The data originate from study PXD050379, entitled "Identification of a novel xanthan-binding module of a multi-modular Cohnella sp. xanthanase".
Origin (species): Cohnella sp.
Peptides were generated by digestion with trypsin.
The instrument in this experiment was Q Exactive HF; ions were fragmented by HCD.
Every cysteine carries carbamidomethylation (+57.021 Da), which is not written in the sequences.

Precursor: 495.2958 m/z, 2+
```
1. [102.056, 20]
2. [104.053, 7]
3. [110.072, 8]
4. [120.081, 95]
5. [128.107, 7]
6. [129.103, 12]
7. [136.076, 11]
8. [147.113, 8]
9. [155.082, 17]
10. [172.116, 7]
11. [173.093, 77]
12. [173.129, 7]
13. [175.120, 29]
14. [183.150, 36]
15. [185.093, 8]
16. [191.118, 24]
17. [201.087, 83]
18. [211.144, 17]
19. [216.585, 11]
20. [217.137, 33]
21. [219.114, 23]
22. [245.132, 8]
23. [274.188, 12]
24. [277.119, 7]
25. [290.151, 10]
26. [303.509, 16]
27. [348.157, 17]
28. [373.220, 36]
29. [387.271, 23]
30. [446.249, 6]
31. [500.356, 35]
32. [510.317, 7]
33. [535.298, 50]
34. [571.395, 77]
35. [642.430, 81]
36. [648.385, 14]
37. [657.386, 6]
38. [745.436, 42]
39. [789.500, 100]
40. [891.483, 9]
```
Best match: AEFAAILVR (prob. 35%); or AEFAAIIVR (prob. 30%); or AEFAALLVR (prob. 30%)
Leucine and isoleucine cannot be told apart here.
Neutral mass: 988.577 Da
Peak assignments (top candidate):
102.056 imm. E
120.081 imm. F
173.093 a2
175.120 y1
191.118 FA-28 internal
201.087 b2
219.114 FA internal
274.188 y2
277.119 EF internal
290.151 FAA internal
348.157 b3
387.271 y3
500.356 y4
571.395 y5
642.430 y6
789.500 y7